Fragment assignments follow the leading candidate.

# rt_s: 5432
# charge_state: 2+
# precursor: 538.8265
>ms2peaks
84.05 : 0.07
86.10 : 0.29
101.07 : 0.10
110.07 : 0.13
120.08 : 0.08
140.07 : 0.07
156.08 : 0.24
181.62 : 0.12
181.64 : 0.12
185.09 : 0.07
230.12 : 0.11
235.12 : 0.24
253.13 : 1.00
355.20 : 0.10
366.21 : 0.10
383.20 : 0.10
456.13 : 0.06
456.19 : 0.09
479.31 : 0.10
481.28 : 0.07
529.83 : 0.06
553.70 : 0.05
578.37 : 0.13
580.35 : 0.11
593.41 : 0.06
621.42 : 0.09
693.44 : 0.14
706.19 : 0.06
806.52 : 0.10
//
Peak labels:
84.05 → imm(Q-NH3)
86.10 → imm(L/I)
101.07 → a(1)
110.07 → imm(H)
156.08 → y(1)
230.12 → b(2)
235.12 → y(2)-H2O
253.13 → y(2)
366.21 → y(3)
383.20 → b(4)-NH3
479.31 → y(4)
481.28 → b(5)-H2O
529.83 → prec-H2O(2+)
578.37 → y(5)
580.35 → b(6)-H2O
693.44 → b(7)-H2O
806.52 → b(8)-H2O
Peptide candidates:
1) QTGLVVLLPH - 0.99
Chemical formula: C50H85N13O13; Order taken from the database: Q1-T2, G3-V5

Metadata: Species sampled: Arabidopsis thaliana. Sample conditions: genotype: DCS1 overexpression (YFP tag); treatment: immunoprecipitation bait DCS1 (YFP tag). Digestion enzyme: trypsin. Instrument: Orbitrap Fusion (fragmentation by HCD).